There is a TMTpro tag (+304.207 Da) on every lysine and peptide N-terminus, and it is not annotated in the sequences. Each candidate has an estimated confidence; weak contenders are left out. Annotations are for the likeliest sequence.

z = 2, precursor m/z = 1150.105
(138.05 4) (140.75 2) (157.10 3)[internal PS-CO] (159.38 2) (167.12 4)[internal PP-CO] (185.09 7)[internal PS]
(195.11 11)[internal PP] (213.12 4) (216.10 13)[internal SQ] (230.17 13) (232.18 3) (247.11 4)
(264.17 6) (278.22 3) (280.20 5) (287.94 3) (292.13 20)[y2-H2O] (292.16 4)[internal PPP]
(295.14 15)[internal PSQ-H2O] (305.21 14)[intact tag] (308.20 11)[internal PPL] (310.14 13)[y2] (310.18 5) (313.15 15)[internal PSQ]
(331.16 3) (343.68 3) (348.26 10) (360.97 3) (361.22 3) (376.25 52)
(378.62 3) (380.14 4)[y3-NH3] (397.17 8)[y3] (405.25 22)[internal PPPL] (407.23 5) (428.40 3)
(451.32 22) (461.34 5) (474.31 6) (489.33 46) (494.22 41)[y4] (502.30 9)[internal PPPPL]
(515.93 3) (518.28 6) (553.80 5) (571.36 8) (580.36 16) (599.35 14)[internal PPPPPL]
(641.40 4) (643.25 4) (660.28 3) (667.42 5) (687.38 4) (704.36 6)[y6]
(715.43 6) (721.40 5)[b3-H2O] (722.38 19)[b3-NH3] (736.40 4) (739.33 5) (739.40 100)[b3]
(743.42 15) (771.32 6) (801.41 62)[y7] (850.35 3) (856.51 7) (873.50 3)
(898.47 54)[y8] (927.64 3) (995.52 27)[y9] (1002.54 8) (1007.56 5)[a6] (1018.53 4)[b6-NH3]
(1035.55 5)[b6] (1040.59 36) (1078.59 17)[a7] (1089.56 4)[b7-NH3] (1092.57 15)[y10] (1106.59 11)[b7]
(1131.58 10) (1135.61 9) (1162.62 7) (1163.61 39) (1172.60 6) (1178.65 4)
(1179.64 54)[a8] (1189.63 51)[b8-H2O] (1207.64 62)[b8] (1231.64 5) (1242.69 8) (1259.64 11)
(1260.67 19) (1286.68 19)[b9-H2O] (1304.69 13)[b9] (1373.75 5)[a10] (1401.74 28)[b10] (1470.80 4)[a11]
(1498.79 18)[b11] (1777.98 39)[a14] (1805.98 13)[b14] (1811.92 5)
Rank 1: RYDPAQATPPPPPLPSQY 99%
Modified residues: only the fixed ones
Formula: C100[13C]7H160N24[15N]2O30
Matched intensity: 64%
From protein: Tight junction protein 1 (Tjp1, P39447)
Position in protein: 1416-1433
Species: Mus musculus
Precursor neutral mass: 2298.195 Da

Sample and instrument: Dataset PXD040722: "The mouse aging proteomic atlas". The specimen is from Mus musculus. Sample conditions: strain: C57BL/6J; genotype: wild type; mixed in run: ages 6, 15, 24 and 30 months. Enzymatic digestion was performed using trypsin. The instrument in this experiment was Orbitrap Fusion Lumos.